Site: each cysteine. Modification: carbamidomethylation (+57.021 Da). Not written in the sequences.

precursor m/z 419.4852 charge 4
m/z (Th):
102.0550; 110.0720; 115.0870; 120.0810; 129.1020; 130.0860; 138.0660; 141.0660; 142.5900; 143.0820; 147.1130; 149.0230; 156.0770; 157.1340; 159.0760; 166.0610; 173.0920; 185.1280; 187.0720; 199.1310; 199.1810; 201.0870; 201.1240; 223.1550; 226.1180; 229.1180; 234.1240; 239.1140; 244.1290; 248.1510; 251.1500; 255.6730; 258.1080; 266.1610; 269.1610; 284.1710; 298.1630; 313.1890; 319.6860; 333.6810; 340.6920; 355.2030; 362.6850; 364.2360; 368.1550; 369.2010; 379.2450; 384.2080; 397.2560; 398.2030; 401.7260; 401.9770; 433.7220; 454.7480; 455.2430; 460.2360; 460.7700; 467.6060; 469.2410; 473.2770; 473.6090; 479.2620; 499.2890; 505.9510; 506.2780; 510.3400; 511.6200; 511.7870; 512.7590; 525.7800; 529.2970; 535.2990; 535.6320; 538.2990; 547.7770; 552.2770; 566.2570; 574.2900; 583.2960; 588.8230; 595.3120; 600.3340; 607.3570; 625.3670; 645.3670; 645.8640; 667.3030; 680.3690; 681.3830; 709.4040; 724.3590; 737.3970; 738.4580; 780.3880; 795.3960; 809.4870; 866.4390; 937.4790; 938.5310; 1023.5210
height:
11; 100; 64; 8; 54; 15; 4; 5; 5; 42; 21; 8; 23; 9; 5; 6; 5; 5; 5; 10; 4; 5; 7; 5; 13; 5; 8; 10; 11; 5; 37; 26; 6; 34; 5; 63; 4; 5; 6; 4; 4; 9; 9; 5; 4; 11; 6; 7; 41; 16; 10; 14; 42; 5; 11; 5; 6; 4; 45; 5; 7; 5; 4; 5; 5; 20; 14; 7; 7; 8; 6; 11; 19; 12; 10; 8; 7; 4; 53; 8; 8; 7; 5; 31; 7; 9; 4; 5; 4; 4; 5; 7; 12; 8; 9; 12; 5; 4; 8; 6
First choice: AADKLTHEAIDLLHK (0.99)
PTMs: none
Chemical formula: C74H123N21O23
Calculated monoisotopic mass: 1673.9101 Da
Precursor mass error: +1.0 ppm
Intensity explained: 80%
Backbone bonds with an ion: 14 of 14
Organism: Burkholderia thailandensis
Observed mass: 1673.912 Da
Peak identities: y(1)+ at 147.1130, y(2)+ at 284.1710, y(2)++ at 142.5900, y(3)+ at 397.2560, y(3)++ at 199.1310, y(4)+ at 510.3400, y(4)++ at 255.6730, y(5)+ at 625.3670, y(5)++ at 313.1890, y(6)+ at 738.4580, y(7)+ at 809.4870, y(8)+ at 938.5310, y(9)++ at 538.2990, y(10)++ at 588.8230, y(11)++ at 645.3670, y(12)++ at 709.4040, y(12)+++ at 473.2770, y(13)+++ at 511.6200, y(14)+++ at 535.2990, y(14)++++ at 401.7260, b(2)+ at 143.0820, b(3)+ at 258.1080, b(5)+ at 499.2890, b(6)+ at 600.3340, b(7)+ at 737.3970, b(7)++ at 369.2010, b(8)+ at 866.4390, b(8)++ at 433.7220, b(9)+ at 937.4790, b(9)++ at 469.2410, b(10)++ at 525.7800, b(11)++ at 583.2960, y(1)-H2O+ at 129.1020, y(1)-NH3+ at 130.0860, y(2)-H2O+ at 266.1610, y(3)-H2O+ at 379.2450, y(5)-H2O+ at 607.3570, y(8)-H2O++ at 460.7700, y(9)-H2O++ at 529.2970, b(9)-H2O++ at 460.2360, b(11)-H2O++ at 574.2900, a(2)+ at 115.0870, internal AI-CO at 157.1340, internal AD-CO at 159.0760, internal EA-CO at 173.0920, internal AI at 185.1280, internal AD at 187.0720, internal EA at 201.0870, internal ID-CO at 201.1240, internal LH-CO at 223.1550, internal ID at 229.1180, internal TH at 239.1140, internal DK at 244.1290, internal LH at 251.1500, internal LLH at 364.2360, internal THE at 368.1550, internal DLLH at 479.2620, E immonium at 102.0550, H immonium at 110.0720, y(14)++++ isotope at 401.9770, y(12)+++ isotope at 473.6090, y(14)+++ isotope at 535.6320, y(11)++ isotope at 645.8640

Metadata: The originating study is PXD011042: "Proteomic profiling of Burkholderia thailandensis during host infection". The study's record names Homo sapiens and Burkholderia thailandensis. Recorded for this sample: extract: total lysate (input); fraction: gel band 9. The proteins were cleaved with trypsin. Spectra from Q Exactive.